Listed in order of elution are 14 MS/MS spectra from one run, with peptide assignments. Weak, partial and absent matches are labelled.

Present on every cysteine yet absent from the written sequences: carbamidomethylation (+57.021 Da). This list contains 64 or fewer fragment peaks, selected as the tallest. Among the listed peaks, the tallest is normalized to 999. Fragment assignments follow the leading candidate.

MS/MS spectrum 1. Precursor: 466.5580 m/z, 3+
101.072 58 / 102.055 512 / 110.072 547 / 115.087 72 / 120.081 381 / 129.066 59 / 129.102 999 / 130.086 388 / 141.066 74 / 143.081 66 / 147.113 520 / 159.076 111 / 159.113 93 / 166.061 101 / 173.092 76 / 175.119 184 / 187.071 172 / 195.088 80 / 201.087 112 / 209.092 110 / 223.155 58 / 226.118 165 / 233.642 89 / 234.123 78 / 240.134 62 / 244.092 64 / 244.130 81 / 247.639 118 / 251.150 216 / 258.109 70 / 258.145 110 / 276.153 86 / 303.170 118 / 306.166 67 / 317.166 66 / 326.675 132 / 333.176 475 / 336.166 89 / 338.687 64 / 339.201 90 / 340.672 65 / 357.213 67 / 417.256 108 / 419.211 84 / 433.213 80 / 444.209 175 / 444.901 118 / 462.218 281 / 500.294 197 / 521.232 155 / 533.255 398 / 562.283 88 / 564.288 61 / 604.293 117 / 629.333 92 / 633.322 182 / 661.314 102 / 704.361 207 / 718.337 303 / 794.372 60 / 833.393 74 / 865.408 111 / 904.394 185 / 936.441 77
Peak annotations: 147.113 = y1 +K | 276.153 = y2 +E | 333.176 = y3 +G | 462.218 = y4 +E | 533.255 = y5 +A | 604.293 = y6 +A | 661.314 = y7 +G | 718.337 = y8 +G | 904.394 = y10 +GE | 521.232 = y11++ +H | 244.130 = b2 +DK | 357.213 = b3 +I | 247.639 = b4++ +H | 340.672 = b6++ +GE | 794.372 = b8 +GG | 865.408 = b9 +A | 433.213 = b9++ | 936.441 = b10 +A | 129.102 = y1-H2O | 130.086 = y1-NH3 | 258.145 = y2-H2O | 444.209 = y4-H2O | 226.118 = b2-H2O | 339.201 = b3-H2O | 101.072 = int. GA-CO | 115.087 = int. AA-CO | 129.066 = int. GA | 143.081 = int. AA | 159.076 = int. GE-CO | 173.092 = int. AE-CO | 187.071 = int. GE | 195.088 = int. HG | 201.087 = int. AE | 223.155 = int. IH-CO | 244.092 = int. GEG | 251.150 = int. IH | 258.109 = int. AEG | 102.055 = imm E | 110.072 = imm H
Match: DKIHGEGGAAEGEK - 99%
Intensity explained: 72%
Neutral mass: 1396.652 Da

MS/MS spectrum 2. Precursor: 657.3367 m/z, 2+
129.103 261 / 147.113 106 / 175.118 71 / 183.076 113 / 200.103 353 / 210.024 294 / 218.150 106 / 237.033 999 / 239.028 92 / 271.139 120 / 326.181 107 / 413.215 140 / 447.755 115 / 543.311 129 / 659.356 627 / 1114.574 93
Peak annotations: 147.113 = y1 +K | 218.150 = y2 +A | 543.311 = y5 +PVE | 1114.574 = y11 | 200.103 = b2 +AQ | 271.139 = b3 +A | 129.103 = y1-H2O | 183.076 = b2-NH3
Match: AQAEADGKPVEAK - 90%
Intensity explained: 34%
Neutral mass: 1312.659 Da

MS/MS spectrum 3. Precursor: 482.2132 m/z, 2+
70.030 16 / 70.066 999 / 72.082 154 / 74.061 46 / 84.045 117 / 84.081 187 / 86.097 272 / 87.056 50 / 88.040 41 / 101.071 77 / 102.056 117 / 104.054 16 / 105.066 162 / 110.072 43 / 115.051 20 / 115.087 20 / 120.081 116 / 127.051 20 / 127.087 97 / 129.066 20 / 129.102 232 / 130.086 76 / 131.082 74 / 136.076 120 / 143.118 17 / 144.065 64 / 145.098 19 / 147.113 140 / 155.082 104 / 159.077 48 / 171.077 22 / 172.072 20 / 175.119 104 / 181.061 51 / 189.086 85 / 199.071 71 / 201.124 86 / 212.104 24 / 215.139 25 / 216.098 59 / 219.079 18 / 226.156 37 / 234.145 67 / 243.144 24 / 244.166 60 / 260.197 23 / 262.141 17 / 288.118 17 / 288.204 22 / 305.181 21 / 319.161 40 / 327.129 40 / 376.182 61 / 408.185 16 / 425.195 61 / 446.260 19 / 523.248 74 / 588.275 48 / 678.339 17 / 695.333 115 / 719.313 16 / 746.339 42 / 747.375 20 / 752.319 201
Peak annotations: 147.113 = y1 +K | 262.141 = y2 +D | 319.161 = y3 +G | 376.182 = y4 +G | 523.248 = y5 +F | 752.319 = y8 +GGD | 425.195 = y9++ +P | 115.051 = b2 +GG | 212.104 = b3 +P | 129.102 = y1-H2O | 130.086 = y1-NH3 | 87.056 = a2 | 327.129 = int. PGGD | 70.066 = imm P | 84.081 = imm K-NH3 | 88.040 = imm D | 120.081 = imm F
Match: GGPGGDFGGDK - 99%
Intensity explained: 47%
Neutral mass: 962.412 Da

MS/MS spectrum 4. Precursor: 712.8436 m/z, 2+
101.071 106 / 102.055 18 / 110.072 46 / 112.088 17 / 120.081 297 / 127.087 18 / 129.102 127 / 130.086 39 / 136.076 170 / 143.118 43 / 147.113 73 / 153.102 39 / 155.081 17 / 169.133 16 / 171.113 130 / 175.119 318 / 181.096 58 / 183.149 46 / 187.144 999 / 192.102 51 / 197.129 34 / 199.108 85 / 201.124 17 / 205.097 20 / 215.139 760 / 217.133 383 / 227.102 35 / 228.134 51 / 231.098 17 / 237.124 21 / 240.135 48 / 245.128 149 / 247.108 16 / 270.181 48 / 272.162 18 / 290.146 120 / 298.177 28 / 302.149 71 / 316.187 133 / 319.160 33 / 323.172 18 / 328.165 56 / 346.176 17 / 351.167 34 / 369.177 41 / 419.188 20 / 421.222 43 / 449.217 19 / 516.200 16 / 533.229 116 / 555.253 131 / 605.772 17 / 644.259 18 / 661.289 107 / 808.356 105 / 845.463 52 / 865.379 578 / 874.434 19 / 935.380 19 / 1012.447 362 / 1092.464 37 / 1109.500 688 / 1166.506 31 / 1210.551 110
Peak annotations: 175.119 = y1 +R | 290.146 = y2 +D | 419.188 = y3 +E | 533.229 = y4 +N | 661.289 = y5 +Q | 808.356 = y6 +F | 865.379 = y7 +G | 1012.447 = y8 +F | 1109.500 = y9 +P | 555.253 = y9++ | 1210.551 = y10 +T | 605.772 = y10++ | 215.139 = b2 +TL | 316.187 = b3 +T | 516.200 = y4-NH3 | 644.259 = y5-NH3 | 1092.464 = y9-NH3 | 197.129 = b2-H2O | 298.177 = b3-H2O | 187.144 = a2 | 171.113 = int. TP-CO | 181.096 = int. TP-H2O | 199.108 = int. TP | 205.097 = int. FG | 217.133 = int. PF-CO | 245.128 = int. PF | 302.149 = int. PFG | 328.165 = int. TPF-H2O | 346.176 = int. TPF | 449.217 = int. PFGF | 101.071 = imm Q | 102.055 = imm E | 112.088 = imm R-NH3 | 120.081 = imm F
Match: TLTPFGFQNEDR - 99%
Intensity explained: 83%
Neutral mass: 1423.673 Da

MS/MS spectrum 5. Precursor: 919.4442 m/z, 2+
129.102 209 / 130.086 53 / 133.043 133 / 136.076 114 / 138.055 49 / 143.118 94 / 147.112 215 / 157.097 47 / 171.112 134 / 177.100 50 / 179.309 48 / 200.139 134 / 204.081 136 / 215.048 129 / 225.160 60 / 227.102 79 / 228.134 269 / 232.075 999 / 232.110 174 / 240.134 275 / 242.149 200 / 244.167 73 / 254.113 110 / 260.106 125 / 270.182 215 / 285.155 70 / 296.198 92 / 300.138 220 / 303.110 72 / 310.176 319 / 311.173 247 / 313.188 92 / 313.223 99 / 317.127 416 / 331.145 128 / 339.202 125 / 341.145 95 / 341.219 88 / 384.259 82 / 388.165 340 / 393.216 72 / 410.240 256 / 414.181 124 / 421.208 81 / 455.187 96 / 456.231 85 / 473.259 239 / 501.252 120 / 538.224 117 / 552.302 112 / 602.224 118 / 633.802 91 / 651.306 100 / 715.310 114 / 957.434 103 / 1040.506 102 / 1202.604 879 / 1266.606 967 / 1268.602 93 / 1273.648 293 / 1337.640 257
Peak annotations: 147.112 = y1 +K | 310.176 = y2 +Y | 552.302 = y4 +LE | 1040.506 = y8 | 1266.606 = y10 +PE | 633.802 = y10++ | 1337.640 = y11 +A | 232.075 = b2 +AC | 331.145 = b3 +V | 388.165 = b4 +G | 501.252 = b5 +L | 129.102 = y1-H2O | 130.086 = y1-NH3 | 421.208 = y3-H2O | 1202.604 = y10-CH4SO | 1273.648 = y11-CH4SO | 204.081 = a2 | 242.149 = int. GLA | 270.182 = int. VGL | 317.127 = int. CVG | 339.202 = int. GLAP | 341.145 = int. PEN | 341.219 = int. VGLA | 455.187 = int. PENN | 602.224 = int. PENNM(ox) | 715.310 = int. PENNM(ox)I | 133.043 = imm C(cam) | 136.076 = imm Y
Match: ACVGLAPENNM(ox)ILEYK - 99%
Intensity explained: 64%
Neutral mass: 1836.874 Da

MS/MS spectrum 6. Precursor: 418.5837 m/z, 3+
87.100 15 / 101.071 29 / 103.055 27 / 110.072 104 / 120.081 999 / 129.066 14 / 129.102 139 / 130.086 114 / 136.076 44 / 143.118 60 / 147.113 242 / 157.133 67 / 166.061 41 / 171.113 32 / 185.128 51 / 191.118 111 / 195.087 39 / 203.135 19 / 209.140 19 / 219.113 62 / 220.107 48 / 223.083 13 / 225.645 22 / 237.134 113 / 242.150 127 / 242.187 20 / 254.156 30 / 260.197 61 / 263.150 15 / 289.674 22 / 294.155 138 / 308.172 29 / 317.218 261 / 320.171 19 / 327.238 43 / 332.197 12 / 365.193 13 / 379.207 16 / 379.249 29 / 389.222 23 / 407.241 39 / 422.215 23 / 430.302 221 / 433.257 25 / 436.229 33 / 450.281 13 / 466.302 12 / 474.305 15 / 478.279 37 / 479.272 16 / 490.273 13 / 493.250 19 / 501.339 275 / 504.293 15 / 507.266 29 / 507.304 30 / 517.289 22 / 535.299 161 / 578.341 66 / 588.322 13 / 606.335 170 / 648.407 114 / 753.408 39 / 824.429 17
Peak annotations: 147.113 = y1 +K | 260.197 = y2 +I | 317.218 = y3 +G | 430.302 = y4 +L | 501.339 = y5 +A | 648.407 = y6 +F | 237.134 = b2 +VH | 294.155 = b3 +G | 407.241 = b4 +L | 478.279 = b5 +A | 535.299 = b6 +G | 606.335 = b7 +A | 753.408 = b8 +F | 129.102 = y1-H2O | 130.086 = y1-NH3 | 242.187 = y2-H2O | 517.289 = b6-H2O | 588.322 = b7-H2O | 209.140 = a2 | 450.281 = a5 | 507.304 = a6 | 578.341 = a7 | 101.071 = int. AG-CO | 129.066 = int. AG | 143.118 = int. GL-CO | 157.133 = int. LA-CO | 171.113 = int. GL | 185.128 = int. LA | 191.118 = int. AF-CO | 195.087 = int. HG | 219.113 = int. AF | 242.150 = int. GLA | 308.172 = int. HGL | 332.197 = int. FAL | 379.207 = int. HGLA | 110.072 = imm H | 120.081 = imm F
Match: VHGLAGAFALGIK - 50%; else VHGLAGAFALGLK - 50%
The I/L forms fit the peaks equally well.
Neutral mass: 1252.729 Da

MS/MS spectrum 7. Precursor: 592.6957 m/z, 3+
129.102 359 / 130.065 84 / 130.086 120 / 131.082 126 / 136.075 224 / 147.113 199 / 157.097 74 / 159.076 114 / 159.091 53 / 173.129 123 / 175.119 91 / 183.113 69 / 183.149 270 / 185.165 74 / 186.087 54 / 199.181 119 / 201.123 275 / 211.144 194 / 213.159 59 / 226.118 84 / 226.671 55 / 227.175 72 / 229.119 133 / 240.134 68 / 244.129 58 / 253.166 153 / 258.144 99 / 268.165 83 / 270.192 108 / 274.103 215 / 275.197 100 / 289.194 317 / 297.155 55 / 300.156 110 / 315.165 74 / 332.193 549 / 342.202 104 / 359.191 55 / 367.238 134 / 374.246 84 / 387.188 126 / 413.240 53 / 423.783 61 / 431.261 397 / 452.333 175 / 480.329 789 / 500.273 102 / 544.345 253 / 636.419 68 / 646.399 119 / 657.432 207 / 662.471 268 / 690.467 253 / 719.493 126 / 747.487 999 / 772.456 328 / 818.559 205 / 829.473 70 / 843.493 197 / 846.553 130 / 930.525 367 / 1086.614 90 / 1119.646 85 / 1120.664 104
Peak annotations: 147.113 = y1 +K | 332.193 = y3 +GQ | 431.261 = y4 +V | 544.345 = y5 +L | 657.432 = y6 +L | 772.456 = y7 +D | 843.493 = y8 +A | 930.525 = y9 +S | 1086.614 = y11 +GV | 270.192 = b2 +LR | 480.329 = b4 +PI | 289.194 = b5++ +P | 690.467 = b6 +I | 747.487 = b7 +G | 374.246 = b7++ | 846.553 = b8 +V | 423.783 = b8++ | 1119.646 = b11 +SAD | 129.102 = y1-H2O | 130.086 = y1-NH3 | 258.144 = y2-NH3 | 315.165 = y3-NH3 | 253.166 = b2-NH3 | 175.119 = b3-H2O++ | 452.333 = a4 | 662.471 = a6 | 719.493 = a7 | 818.559 = a8 | 131.082 = int. SA-CO | 157.097 = int. GV | 159.076 = int. SA | 183.149 = int. PI-CO | 185.165 = int. LV-CO | 186.087 = int. GQ | 199.181 = int. LL-CO | 201.123 = int. DL-CO | 211.144 = int. PI | 213.159 = int. LV | 226.118 = int. GVS-H2O | 227.175 = int. LL | 229.119 = int. DL | 244.129 = int. GVS | 268.165 = int. PIG | 274.103 = int. SAD | 300.156 = int. ADL | 342.202 = int. DLL | 387.188 = int. SADL | 413.240 = int. ADLL
Match: LRPIPIGVSADLLVGQK - 99%
Intensity explained: 86%
Neutral mass: 1775.065 Da

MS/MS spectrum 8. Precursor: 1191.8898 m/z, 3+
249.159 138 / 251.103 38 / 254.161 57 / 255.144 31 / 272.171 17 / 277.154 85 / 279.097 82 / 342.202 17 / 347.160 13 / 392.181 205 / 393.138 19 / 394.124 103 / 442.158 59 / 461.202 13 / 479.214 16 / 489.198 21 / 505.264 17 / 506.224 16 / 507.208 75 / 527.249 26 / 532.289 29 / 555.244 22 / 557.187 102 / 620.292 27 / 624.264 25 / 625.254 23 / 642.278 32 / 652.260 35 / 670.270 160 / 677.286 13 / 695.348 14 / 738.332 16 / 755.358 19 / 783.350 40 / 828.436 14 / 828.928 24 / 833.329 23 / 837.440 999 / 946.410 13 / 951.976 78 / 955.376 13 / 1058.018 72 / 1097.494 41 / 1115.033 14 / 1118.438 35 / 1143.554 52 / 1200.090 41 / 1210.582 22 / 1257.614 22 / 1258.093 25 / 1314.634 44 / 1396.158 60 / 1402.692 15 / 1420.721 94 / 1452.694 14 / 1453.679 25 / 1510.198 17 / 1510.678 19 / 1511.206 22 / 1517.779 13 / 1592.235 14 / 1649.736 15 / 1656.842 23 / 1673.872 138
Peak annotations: 272.171 = y2 +PR | 532.289 = y4 +PY | 695.348 = y5 +Y | 1097.494 = y10 | 1210.582 = y11 +I | 1420.721 = y13 +PI | 1673.872 = y15 +PR | 837.440 = y15++ | 951.976 = y18++ +GGD | 1058.018 = y20++ +PD | 1115.033 = y21++ +N | 1143.554 = y22++ +G | 1200.090 = y23++ +L | 1257.614 = y24++ +D | 1314.634 = y25++ +N | 1396.158 = y26++ +Y | 1452.694 = y27++ +I | 1510.198 = y28++ +D | 277.154 = b2 +IY | 392.181 = b3 +D | 555.244 = b4 +Y | 670.270 = b5 +D | 783.350 = b6 +I | 946.410 = b7 +Y | 254.161 = y2-H2O | 255.144 = y2-NH3 | 1402.692 = y13-H2O | 1656.842 = y15-NH3 | 828.436 = y15-H2O++ | 828.928 = y15-NH3++ | 652.260 = b5-H2O | 249.159 = a2 | 527.249 = a4 | 642.278 = a5 | 755.358 = a6 | 251.103 = int. YD-CO | 279.097 = int. YD | 393.138 = int. YND | 394.124 = int. DYD | 442.158 = int. YDY | 506.224 = int. DIYN | 507.208 = int. DYDI | 557.187 = int. YDYD
Match: IYDYDIYNDLGNPDGGDPRPIIGGSSNYPYPR - 99%
Intensity explained: 89%
Neutral mass: 3572.648 Da

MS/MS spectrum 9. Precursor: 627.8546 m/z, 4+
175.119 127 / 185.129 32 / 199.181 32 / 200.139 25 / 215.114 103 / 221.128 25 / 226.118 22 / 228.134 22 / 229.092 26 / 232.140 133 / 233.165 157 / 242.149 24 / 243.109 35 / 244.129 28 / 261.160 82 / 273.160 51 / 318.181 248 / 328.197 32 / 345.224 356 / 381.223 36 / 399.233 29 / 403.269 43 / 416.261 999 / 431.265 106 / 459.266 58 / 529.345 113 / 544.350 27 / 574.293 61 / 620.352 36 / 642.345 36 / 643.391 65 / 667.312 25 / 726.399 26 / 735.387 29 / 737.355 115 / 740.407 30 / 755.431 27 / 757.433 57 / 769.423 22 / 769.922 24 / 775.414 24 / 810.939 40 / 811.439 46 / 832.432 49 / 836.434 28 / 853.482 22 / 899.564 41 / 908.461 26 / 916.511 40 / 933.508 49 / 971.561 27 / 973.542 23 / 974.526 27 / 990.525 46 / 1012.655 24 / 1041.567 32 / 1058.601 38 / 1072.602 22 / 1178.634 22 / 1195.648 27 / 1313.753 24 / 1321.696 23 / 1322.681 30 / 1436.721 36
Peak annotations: 175.119 = y1 +R | 232.140 = y2 +G | 345.224 = y3 +I | 416.261 = y4 +A | 529.345 = y5 +L | 643.391 = y6 +N | 757.433 = y7 +N | 971.561 = y9 +TI | 1058.601 = y10 +S | 1195.648 = y11 +H | 318.181 = b3 +GLF | 431.265 = b4 +I | 544.350 = b5 +I | 916.511 = b8 +DKE | 973.542 = b9 +G | 1072.602 = b10 +V | 1313.753 = b12 +IQ | 769.423 = b14++ +HS | 933.508 = b17++ +TIN | 990.525 = b18++ +N | 215.114 = y2-NH3 | 328.197 = y3-NH3 | 399.233 = y4-NH3 | 740.407 = y7-NH3 | 853.482 = y8-NH3 | 1041.567 = y10-NH3 | 1178.634 = y11-NH3 | 974.526 = y18-NH3++ | 810.939 = b15-H2O++ | 811.439 = b15-NH3++ | 403.269 = a4 | 185.129 = int. LA | 200.139 = int. IN-CO | 228.134 = int. IN | 229.092 = int. NN | 233.165 = int. LF-CO | 242.149 = int. IQ | 244.129 = int. DK | 261.160 = int. LF | 769.922 = b14++ M+1
Match: GLFIIDKEGVIQHSTINNLAIGR - 99%
Intensity explained: 79%
Neutral mass: 2507.389 Da

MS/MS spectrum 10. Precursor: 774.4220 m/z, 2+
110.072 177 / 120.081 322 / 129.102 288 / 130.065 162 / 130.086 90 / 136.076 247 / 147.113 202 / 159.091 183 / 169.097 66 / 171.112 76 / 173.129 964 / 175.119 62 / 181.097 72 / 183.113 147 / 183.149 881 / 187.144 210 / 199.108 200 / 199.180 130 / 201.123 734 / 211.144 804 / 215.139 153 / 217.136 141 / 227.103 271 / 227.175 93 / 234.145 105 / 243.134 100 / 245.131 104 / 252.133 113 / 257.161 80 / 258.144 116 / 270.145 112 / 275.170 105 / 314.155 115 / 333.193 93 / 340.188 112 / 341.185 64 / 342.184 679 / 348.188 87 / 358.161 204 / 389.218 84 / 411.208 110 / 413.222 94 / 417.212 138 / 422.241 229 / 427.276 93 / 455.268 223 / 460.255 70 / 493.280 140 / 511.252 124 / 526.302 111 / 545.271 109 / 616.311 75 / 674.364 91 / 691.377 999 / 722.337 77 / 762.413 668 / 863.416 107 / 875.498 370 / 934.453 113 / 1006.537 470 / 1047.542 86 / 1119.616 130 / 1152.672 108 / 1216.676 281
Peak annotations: 147.113 = y1 +K | 275.170 = y2 +Q | 422.241 = y3 +F | 493.280 = y4 +A | 691.377 = y6 +PT | 762.413 = y7 +A | 875.498 = y8 +I | 1006.537 = y9 +M | 1119.616 = y10 +I | 1216.676 = y11 +P | 674.364 = y12++ +M | 201.123 = b2 +IS | 129.102 = y1-H2O | 130.086 = y1-NH3 | 257.161 = y2-H2O | 258.144 = y2-NH3 | 183.113 = b2-H2O | 314.155 = b3-H2O | 411.208 = b4-H2O | 173.129 = a2 | 169.097 = int. AP | 171.112 = int. PT-CO | 181.097 = int. PT-H2O | 183.149 = int. PI-CO | 199.108 = int. PT | 211.144 = int. PI | 217.136 = int. IM-CO | 245.131 = int. IM | 252.133 = int. APT-H2O | 270.145 = int. APT | 342.184 = int. MPI | 413.222 = int. MIAP | 417.212 = int. PTAF | 455.268 = int. PIMI | 526.302 = int. PIMIA | 545.271 = int. PTAFQ | 120.081 = imm F
Match: ISMPIMIAPTAFQK - 99%
Intensity explained: 76%
Neutral mass: 1546.829 Da

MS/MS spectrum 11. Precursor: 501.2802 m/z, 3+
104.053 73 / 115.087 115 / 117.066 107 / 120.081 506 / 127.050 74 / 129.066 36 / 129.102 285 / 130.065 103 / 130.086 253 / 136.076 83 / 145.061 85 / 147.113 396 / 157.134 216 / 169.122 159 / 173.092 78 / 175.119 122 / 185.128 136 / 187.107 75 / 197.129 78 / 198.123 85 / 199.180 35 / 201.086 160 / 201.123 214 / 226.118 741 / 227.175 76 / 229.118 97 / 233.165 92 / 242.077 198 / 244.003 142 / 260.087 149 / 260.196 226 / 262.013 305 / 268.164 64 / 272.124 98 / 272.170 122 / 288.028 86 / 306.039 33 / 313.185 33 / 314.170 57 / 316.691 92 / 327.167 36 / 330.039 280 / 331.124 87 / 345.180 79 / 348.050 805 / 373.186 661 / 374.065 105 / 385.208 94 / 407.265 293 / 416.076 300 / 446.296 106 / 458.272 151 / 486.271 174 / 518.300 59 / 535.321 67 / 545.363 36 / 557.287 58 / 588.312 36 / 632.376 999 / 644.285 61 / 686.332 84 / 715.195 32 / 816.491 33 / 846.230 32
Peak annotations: 147.113 = y1 +K | 260.196 = y2 +I | 407.265 = y3 +F | 535.321 = y4 +Q | 268.164 = y4++ | 632.376 = y5 +P | 316.691 = y5++ | 816.491 = y7 +AI | 145.061 = b2 +GS | 260.087 = b3 +D | 557.287 = b6 +ILA | 686.332 = b7 +E | 129.102 = y1-H2O | 130.086 = y1-NH3 | 518.300 = y4-NH3 | 127.050 = b2-H2O | 242.077 = b3-H2O | 117.066 = a2 | 272.124 = int. AEA | 314.170 = int. LAE | 373.186 = int. PQF | 385.208 = int. LAEA | 486.271 = int. IPQF | 120.081 = imm F
Match: GSDILAEAIPQFIK - 99%
Intensity explained: 48%
Neutral mass: 1500.819 Da

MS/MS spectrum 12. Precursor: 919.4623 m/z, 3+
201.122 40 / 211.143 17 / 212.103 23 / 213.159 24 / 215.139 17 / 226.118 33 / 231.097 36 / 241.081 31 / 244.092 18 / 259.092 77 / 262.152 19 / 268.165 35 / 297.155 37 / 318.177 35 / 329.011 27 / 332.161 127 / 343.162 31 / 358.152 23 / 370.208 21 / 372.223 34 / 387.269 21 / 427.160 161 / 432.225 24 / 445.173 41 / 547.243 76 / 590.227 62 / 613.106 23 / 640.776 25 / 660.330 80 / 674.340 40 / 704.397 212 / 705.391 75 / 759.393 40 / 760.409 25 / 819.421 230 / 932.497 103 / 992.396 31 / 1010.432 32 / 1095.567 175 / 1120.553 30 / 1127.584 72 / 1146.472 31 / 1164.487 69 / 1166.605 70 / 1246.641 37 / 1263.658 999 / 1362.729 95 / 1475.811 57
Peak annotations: 387.269 = y3 +IVR | 704.397 = y6 +STE | 819.421 = y7 +D | 932.497 = y8 +I | 1095.567 = y9 +Y | 1166.605 = y10 +A | 1263.658 = y11 +P | 1362.729 = y12 +V | 1475.811 = y13 +L | 259.092 = b2 +EE | 445.173 = b3 +W | 1246.641 = y11-NH3 | 241.081 = b2-H2O | 427.160 = b3-H2O | 590.227 = b4-H2O | 992.396 = b8-H2O | 1164.487 = b10-H2O | 231.097 = a2 | 201.122 = int. TV | 213.159 = int. VL | 268.165 = int. VPA | 332.161 = int. PAY
Match: EEWYSDTVTAVLVPAYIDSTEIVR - 90%
Intensity explained: 75%
Neutral mass: 2755.365 Da

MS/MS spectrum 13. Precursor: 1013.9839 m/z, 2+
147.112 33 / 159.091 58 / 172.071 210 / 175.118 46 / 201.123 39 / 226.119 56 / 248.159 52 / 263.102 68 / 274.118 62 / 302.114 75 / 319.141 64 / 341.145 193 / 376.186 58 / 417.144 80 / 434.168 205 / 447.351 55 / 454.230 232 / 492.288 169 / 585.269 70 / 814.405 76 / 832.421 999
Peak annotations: 147.112 = y1 +K | 248.159 = y2 +T | 492.288 = y4 +LM | 832.421 = y7 +PQD | 172.071 = b2 +GN | 319.141 = b3 +F | 434.168 = b4 +D | 814.405 = y7-H2O | 302.114 = b3-NH3 | 417.144 = b4-NH3 | 201.123 = int. SI | 226.119 = int. PQ | 263.102 = int. FD | 274.118 = int. WS | 341.145 = int. PQD | 376.186 = int. FDI | 454.230 = int. IPQD | 585.269 = int. PQDLM | 159.091 = imm W
Match: GNFDIFDWSIPQDLMTK - 90%
Intensity explained: 97%
Neutral mass: 2025.953 Da

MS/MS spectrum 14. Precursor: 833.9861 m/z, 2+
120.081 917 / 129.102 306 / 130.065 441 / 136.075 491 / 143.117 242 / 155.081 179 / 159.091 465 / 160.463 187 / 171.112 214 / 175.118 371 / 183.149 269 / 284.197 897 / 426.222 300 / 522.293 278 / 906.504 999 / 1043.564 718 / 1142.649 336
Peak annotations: 175.118 = y1 +R | 522.293 = y4 +SLF | 906.504 = y8 | 1043.564 = y9 +H | 1142.649 = y10 +V | 171.112 = b2 +GI | 284.197 = b3 +L | 143.117 = a2 | 120.081 = imm F
Match: GILLGAVHGVVESLFR - 90%
Intensity explained: 65%
Neutral mass: 1665.958 Da

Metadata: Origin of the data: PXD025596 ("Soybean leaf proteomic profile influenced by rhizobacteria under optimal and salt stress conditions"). In terms of species, the sample is from Glycine max. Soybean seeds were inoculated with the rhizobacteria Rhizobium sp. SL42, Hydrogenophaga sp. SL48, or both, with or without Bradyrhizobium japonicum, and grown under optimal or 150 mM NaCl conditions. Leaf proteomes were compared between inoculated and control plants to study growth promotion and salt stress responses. Sample details: material: leaf; setting: growth chamber, vermiculite; time: 28 days after planting. Enzyme used for proteolysis: trypsin. Instrument for these spectra: Q Exactive HF.